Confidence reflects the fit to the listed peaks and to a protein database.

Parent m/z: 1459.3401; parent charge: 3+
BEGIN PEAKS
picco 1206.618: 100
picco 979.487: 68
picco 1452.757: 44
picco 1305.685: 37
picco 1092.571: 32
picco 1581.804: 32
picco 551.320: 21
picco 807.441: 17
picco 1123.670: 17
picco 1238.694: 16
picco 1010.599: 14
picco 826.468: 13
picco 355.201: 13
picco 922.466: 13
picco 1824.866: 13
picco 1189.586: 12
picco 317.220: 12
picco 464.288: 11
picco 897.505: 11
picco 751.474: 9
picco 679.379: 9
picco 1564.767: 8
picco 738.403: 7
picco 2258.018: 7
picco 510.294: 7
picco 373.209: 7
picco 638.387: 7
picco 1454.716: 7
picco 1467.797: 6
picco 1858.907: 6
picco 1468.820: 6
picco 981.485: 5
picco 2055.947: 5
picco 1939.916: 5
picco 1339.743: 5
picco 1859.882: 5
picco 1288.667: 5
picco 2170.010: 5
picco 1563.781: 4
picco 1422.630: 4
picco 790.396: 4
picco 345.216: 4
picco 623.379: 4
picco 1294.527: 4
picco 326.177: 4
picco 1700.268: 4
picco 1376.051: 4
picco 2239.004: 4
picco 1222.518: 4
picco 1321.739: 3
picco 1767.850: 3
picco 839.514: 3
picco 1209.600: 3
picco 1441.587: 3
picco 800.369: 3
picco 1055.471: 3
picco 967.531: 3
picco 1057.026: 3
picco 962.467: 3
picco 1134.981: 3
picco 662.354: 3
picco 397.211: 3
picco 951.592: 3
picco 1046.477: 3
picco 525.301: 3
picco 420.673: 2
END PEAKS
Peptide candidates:
1. TASIKPEVALLDTQDM[Oxidation]ENM[Oxidation]SDDDGWEFVNLGDQQSFGIK - 0.99
PTMs: oxidation on M16 and oxidation on M19
Elemental formula: C187H287N47O70S2
Error: +4.6 ppm
Explained intensity: 84%
Backbone bonds with an ion: 25 of 38
Source protein: Importin-5 (IPO5, O00410)
Location: 633-671
Ions assigned:
| m/z | ion |
|---|---|
| 317.220 | y3 +GIK |
| 464.288 | y4 +F |
| 551.320 | y5 +S |
| 679.379 | y6 +Q |
| 807.441 | y7 +Q |
| 922.466 | y8 +D |
| 979.487 | y9 +G |
| 1092.571 | y10 +L |
| 1206.618 | y11 +N |
| 1305.685 | y12 +V |
| 1452.757 | y13 +F |
| 1581.804 | y14 +E |
| 1767.850 | y15 +W |
| 1824.866 | y16 +G |
| 1939.916 | y17 +D |
| 2170.010 | y19 +DD |
| 373.209 | b4 |
| 826.468 | b8 |
| 897.505 | b9 +A |
| 1010.599 | b10 +L |
| 1123.670 | b11 +L |
| 1238.694 | b12 +D |
| 1339.743 | b13 +T |
| 1467.797 | b14 +Q |
| 1858.907 | b17 +DM[Oxidation]E |
| 662.354 | y6-17 |
| 790.396 | y7-17 |
| 962.467 | y9-17 |
| 1189.586 | y11-17 |
| 1288.667 | y12-17 |
| 1563.781 | y14-18 |
| 1564.767 | y14-17 |
| 2239.004 | y20-18 |
| 355.201 | b4-18 |
| 1321.739 | b13-18 |
| 345.216 | a4 |
| 397.211 | internal-PEVA |
| 510.294 | internal-PEVAL |
| 623.379 | internal-PEVALL |

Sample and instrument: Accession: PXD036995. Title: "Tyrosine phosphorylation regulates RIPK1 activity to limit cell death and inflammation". Species of origin: Homo sapiens. The peptides result from digestion with trypsin. The measurements used Orbitrap Fusion as the mass spectrometer and HCD for fragmentation.